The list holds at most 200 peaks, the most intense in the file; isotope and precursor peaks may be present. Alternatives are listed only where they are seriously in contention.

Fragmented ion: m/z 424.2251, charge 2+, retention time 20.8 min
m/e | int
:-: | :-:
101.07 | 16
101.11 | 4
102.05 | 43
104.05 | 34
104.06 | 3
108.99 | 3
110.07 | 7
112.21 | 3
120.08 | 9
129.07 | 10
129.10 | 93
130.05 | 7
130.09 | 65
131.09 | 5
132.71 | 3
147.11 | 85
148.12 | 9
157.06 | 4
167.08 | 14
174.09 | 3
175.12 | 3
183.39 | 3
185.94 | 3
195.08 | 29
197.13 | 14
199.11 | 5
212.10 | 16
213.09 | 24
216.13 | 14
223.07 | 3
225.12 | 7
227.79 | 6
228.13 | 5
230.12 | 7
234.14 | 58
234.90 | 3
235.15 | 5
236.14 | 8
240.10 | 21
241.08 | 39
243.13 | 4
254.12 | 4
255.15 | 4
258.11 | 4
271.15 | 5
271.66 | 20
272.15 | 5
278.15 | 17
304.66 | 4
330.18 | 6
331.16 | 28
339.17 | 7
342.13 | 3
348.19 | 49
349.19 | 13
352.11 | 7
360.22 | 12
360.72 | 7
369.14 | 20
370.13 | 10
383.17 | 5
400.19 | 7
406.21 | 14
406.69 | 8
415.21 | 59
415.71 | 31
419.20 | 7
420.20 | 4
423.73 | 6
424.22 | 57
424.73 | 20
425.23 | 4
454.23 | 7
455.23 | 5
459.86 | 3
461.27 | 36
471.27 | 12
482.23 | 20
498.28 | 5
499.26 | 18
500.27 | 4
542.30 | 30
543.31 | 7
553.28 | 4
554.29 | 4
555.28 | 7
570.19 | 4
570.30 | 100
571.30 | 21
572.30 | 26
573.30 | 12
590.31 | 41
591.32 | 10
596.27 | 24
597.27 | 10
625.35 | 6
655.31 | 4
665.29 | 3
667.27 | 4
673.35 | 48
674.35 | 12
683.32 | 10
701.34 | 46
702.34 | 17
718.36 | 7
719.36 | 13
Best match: GGREVAMK [good]
Modified residues: none; Chemical formula: C34H62N12O11S; Calculated mass: 846.4382 Da; Share of listed intensity explained: 45%; Bond coverage: 5 of 7; Species: Mus musculus; Order not shown by the fragments: G1-R3
Peaks accounted for: 101.11: imm. K; 102.05: imm. E; 104.05: imm. M; 129.10: y1-H2O; 130.09: y1-NH3; 131.09: y1-NH3 isotope; 147.11: y1; 148.12: y1 isotope; 254.12: b3-NH3; 271.15: b3; 278.15: y2; 383.17: b4-NH3; 400.19: b4; 424.22: parent++; 424.73: parent++ isotope; 425.23: parent++ 2nd isotope; 471.27: a5; 499.26: b5; 500.27: b5 isotope; 542.30: a6; 543.31: a6 isotope; 570.30: b6; 571.30: b6 isotope; 673.35: a7; 674.35: a7 isotope; 701.34: b7; 702.34: b7 isotope
Looks chimeric with: QEELNSK, charge 2, m/z 424.21; its peaks: 234.14: y2; 348.19: y3; 461.27: y4; 590.31: y5; 719.36: y6

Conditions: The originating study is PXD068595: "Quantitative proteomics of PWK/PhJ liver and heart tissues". The sample was obtained from Mus musculus. The sample: strain: PWK/PhJ; material: heart. The proteins underwent trypsin digestion. Acquisition: HCD on Orbitrap Exploris 480.